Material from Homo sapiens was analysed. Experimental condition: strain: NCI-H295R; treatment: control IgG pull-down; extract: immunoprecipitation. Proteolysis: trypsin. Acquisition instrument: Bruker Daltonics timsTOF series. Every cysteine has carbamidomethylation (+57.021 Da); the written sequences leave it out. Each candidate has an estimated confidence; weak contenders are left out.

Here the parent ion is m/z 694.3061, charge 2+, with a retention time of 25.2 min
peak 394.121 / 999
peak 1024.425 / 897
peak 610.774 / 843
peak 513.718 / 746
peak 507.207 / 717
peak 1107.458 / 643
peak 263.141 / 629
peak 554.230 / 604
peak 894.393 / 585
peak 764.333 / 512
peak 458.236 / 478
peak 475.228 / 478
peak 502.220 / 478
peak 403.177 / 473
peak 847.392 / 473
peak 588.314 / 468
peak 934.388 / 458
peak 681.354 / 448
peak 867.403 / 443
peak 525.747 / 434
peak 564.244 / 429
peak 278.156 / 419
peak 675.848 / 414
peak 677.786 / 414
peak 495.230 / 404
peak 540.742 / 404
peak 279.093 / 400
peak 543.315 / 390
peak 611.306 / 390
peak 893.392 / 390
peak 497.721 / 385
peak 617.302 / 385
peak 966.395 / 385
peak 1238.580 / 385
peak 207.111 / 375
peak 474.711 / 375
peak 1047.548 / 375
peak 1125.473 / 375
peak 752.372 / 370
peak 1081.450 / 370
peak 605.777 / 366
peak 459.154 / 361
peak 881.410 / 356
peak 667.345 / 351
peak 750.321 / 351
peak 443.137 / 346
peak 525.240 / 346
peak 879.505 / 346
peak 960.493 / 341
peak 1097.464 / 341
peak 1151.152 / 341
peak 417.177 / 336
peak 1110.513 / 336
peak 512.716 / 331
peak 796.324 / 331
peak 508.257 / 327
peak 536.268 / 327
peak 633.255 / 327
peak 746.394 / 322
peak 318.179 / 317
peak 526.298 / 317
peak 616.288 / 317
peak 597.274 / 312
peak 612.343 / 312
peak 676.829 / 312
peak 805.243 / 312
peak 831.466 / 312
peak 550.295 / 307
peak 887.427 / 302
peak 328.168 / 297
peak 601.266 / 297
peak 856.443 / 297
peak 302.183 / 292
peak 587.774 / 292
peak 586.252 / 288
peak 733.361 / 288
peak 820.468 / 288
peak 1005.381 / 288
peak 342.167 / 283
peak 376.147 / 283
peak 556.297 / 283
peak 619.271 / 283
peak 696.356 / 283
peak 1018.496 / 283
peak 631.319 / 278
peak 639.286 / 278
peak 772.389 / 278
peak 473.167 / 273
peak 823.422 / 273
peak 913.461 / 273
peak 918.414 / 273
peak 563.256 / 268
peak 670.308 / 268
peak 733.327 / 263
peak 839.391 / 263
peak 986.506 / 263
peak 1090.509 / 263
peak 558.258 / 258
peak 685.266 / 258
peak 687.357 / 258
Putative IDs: {"YDDLKEEMTLM": "99%"}
Mods: none; Matched intensity: 23%; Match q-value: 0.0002; Protein match: Unconventional myosin-Va (MYO5A, Q9Y4I1); Measured neutral mass: 1386.598 Da; Specificity: one end was not made by the enzyme; Order taken from the database: Y1-D2, K5-E6
Fragment ions: y(2) 263.141; y(4) 495.230; y(7) 881.410; b(2) 279.093; b(3) 394.121; b(4) 507.207; b(6) 764.333; b(7) 893.392; b(8) 1024.425; b(8)^2 512.716; b(9) 1125.473; b(10) 1238.580; b(5)-H2O 617.302; b(9)-H2O 1107.458; b(9)-H2O^2 554.230; b(10)-H2O^2 610.774